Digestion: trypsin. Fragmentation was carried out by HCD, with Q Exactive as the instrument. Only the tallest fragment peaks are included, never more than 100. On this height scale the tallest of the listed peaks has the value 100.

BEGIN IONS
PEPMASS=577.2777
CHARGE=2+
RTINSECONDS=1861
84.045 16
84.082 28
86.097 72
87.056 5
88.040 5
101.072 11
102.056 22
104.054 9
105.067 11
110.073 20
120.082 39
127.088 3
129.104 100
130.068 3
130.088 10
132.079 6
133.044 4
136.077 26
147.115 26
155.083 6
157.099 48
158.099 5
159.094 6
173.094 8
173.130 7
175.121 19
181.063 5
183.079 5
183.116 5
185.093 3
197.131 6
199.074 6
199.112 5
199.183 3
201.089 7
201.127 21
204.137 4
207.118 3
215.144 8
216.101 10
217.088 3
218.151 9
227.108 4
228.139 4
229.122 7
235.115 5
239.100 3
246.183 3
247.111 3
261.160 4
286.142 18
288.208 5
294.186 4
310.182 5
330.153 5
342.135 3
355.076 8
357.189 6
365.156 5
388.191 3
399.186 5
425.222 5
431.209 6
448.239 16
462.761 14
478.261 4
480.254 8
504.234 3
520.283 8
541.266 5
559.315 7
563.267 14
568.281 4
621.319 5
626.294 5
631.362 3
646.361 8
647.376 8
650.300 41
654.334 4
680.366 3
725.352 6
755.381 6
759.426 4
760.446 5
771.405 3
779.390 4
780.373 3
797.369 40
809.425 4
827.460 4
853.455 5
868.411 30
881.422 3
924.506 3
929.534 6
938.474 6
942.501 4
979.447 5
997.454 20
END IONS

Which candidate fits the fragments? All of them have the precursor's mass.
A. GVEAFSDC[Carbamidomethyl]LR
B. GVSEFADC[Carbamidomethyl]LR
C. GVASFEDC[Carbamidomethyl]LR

Candidate A.

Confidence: 99%
Peaks accounted for: {"y1+": 175.121, "y2+": 288.208, "y3+": 448.239, "y4+": 563.267, "y5+": 650.300, "y6+": 797.369, "y6++": 399.186, "y7+": 868.411, "y8+": 997.454, "b2+": 157.099, "b3+": 286.142, "y3-NH3+": 431.209, "y8-H2O+": 979.447, "a2+": 129.104, "internal-EA-CO": 173.094, "internal-EA-H2O": 183.079, "internal-EA": 201.089, "internal-VE-CO": 201.127, "internal-VE": 229.122, "imm E-H2O": 84.045, "imm L/I": 86.097, "imm D": 88.040, "imm E": 102.056, "imm F": 120.082, "imm C(cam)": 133.044}